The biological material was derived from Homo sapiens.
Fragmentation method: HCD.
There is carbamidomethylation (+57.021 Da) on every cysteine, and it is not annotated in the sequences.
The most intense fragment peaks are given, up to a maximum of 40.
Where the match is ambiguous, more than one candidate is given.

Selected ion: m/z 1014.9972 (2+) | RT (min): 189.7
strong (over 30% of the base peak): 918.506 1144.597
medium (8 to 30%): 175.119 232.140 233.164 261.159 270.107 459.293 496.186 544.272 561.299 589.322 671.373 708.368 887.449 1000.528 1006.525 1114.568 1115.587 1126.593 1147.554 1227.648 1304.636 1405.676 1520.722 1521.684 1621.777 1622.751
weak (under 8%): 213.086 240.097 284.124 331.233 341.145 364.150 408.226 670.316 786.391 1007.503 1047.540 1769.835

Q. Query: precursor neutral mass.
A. 2027.980 Da, the result of (m/z minus 1.00728) times 2.

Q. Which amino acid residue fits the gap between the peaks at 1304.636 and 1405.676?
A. Delta = 101.040; match: threonine (T) (residue mass 101.048).

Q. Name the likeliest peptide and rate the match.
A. IFFTDTCPEPLFSELGR - 0.90

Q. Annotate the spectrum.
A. 175.12 = y1; 232.14 = y2; 233.16 = a2; 261.16 = b2; 364.15 = internal FTD; 408.23 = b3; 544.27 = y5-NH3; 561.30 = y5; 708.37 = y6; 918.51 = y8; 1047.54 = y9; 1126.59 = y10-H2O; 1144.60 = y10; 1304.64 = y11; 1405.68 = y12; 1520.72 = y13

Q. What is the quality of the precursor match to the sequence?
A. That is an error of +6.7 ppm, since the calculated m/z is 1014.9904.